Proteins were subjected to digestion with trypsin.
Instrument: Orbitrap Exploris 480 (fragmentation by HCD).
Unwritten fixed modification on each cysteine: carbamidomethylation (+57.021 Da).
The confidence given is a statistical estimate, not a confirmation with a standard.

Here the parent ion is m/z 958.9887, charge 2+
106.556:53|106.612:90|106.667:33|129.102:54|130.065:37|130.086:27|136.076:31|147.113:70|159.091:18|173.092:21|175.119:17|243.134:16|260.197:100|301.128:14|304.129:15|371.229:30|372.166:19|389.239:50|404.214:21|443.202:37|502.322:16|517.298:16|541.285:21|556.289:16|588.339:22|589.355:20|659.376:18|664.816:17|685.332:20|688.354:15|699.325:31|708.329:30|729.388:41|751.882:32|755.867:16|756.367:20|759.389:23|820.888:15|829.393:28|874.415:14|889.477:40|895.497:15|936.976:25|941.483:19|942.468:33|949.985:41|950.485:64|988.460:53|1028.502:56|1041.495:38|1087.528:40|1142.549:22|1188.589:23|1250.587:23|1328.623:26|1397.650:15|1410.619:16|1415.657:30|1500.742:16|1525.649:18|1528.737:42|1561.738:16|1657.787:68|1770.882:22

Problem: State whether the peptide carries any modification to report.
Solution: None.

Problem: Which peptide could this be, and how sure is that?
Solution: TALEGTRPSDNWSIELK
P(correct): 99%

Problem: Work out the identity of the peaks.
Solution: 129.102 -> y_1-H2O, 130.086 -> y_1-NH3, 147.113 -> y_1, 159.091 -> imm. W, 173.092 -> b_2, 243.134 -> internal LE, 260.197 -> y_2, 301.128 -> internal NW, 371.229 -> y_3-H2O, 389.239 -> y_3, 502.322 -> y_4, 589.355 -> y_5, 664.816 -> b_12^2, 699.325 -> b_13-H2O^2, 708.329 -> b_13^2, 729.388 -> b_7, 751.882 -> y_13^2, 755.867 -> b_14-H2O^2, 756.367 -> b_14-NH3^2, 820.888 -> b_15-NH3^2, 829.393 -> b_15^2, 889.477 -> y_7, 949.985 -> parent-H2O^2, 950.485 -> parent-H2O^2+i, 1028.502 -> b_10, 1142.549 -> b_11, 1188.589 -> y_10, 1328.623 -> b_12, 1397.650 -> b_13-H2O, 1415.657 -> b_13, 1500.742 -> a_14, 1528.737 -> b_14, 1657.787 -> b_15

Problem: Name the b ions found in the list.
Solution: b2, b7, b10, b11, b12, b13, b14 and b15.

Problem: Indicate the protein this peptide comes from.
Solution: OmpA family protein (GAN59_09720, A0A6I0SFP7, Bacteroides thetaiotaomicron), residues 24 to 40 (shared; other genes: 2).